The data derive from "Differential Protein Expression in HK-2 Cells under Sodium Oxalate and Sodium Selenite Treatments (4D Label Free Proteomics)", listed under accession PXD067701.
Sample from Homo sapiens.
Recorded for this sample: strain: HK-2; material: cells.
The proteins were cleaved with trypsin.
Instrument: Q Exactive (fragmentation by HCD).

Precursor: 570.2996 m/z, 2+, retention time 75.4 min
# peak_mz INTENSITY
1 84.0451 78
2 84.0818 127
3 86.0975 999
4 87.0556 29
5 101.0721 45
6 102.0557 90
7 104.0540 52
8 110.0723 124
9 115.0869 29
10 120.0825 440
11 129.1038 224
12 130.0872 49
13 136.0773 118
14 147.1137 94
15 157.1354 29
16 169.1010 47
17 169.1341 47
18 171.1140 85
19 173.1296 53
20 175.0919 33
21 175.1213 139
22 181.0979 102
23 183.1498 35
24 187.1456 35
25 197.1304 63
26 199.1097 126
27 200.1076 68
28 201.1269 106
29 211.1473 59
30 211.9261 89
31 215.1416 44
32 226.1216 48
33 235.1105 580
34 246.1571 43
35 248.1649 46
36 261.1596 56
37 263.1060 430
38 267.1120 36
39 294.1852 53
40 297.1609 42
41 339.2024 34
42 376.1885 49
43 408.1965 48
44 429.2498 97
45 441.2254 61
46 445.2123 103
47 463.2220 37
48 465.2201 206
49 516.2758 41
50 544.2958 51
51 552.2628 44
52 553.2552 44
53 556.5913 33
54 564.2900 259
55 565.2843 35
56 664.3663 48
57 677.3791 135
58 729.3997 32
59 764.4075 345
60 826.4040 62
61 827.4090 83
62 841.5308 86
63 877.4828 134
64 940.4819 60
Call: DFLSIVGC[+57.0215]TK
Reliability: 99%
Chemical formula: C50H82N12O16S
Calculated monoisotopic mass: 1138.5692 Da
Error: +13.5 ppm
Share of listed intensity explained: 63%
From protein: Cysteine and histidine-rich domain-containing protein 1 (CHORDC1, Q9UHD1)
Location: 52-61
Neutral mass: 1138.585 Da
Termini: one end was not made by the enzyme
What each peak is:
- Imm-K-17, 84.0818
- Imm-L/I, 86.0975
- Imm-F, 120.0825
- y1-18, 129.1038
- y1-17, 130.0872
- y1, 147.1137
- internal-LS-28, 173.1296
- internal-LS, 201.1269
- a2, 235.1105
- y2, 248.1649
- b2, 263.1060
- b3, 376.1885
- y3, 408.1965
- b4-18, 445.2123
- b4, 463.2220
- y4, 465.2201
- y5, 564.2900
- y6, 677.3791
- y7, 764.4075
- y8, 877.4828